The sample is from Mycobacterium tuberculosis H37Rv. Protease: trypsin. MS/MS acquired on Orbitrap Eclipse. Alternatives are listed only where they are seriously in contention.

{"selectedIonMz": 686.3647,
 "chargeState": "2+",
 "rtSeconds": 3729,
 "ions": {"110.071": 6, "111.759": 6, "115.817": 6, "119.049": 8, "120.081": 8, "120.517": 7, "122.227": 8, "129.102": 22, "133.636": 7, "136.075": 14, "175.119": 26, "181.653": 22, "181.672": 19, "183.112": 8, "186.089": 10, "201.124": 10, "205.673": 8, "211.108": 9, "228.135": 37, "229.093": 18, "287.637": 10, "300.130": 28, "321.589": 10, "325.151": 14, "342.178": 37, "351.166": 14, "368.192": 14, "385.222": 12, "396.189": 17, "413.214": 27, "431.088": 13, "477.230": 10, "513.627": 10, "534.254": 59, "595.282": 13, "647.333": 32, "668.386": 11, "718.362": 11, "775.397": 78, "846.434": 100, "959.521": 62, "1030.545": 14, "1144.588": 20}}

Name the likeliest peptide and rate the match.
INNALAGAIGSGDAK [99%]

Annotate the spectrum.
y5+ (477.230); y6+ (534.254); y7+ (647.333); y8+ (718.362); y9+ (775.397); y10+ (846.434); y11+ (959.521); y12+ (1030.545); y13+ (1144.588); b2+ (228.135); b3+ (342.178); b4+ (413.214); y1-H2O+ (129.102); y2-NH3+ (201.124); b2-NH3+ (211.108); b3-NH3+ (325.151); b4-NH3+ (396.189); a4+ (385.222); int(NA) (186.089); int(NN) (229.093); int(NNA) (300.130)